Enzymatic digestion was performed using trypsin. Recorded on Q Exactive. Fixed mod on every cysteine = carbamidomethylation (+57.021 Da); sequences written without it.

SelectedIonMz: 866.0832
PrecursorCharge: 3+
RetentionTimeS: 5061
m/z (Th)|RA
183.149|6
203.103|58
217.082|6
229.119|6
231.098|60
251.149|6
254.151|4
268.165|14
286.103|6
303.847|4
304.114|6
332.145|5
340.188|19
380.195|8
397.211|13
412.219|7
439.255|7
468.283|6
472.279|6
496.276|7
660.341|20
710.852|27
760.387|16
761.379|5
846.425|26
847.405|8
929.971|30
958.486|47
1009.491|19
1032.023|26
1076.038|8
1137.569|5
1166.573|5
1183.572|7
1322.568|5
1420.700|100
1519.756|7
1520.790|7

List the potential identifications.
1. TETDSFGPLEVPADKYWGAQTQR (confident, 99%)

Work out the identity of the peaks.
a2 at 203.103 | internal-TD at 217.082 | internal-EV at 229.119 | b2 at 231.098 | internal-GPL at 268.165 | internal-TDS-H2O at 286.103 | internal-TDS at 304.114 | b3 at 332.145 | internal-PLE at 340.188 | internal-GPLE at 397.211 | internal-PADK at 412.219 | internal-PLEV at 439.255 | y6 at 660.341 | y12²⁺ at 710.852 | y13²⁺ at 760.387 | y7 at 846.425 | y16²⁺ at 929.971 | y17²⁺ at 958.486 | y8 at 1009.491 | y18²⁺ at 1032.023 | y9 at 1137.569 | y21²⁺ at 1183.572 | y12 at 1420.700 | y13 at 1519.756

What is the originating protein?
Fumarate hydratase class II (fumC, A1B3A9), residues 7 to 29.

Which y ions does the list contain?
y6, y7, y8, y9, y12, y13, y16, y17, y18 and y21.

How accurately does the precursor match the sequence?
Against the calculated m/z of 866.0820, the error is +1.4 ppm.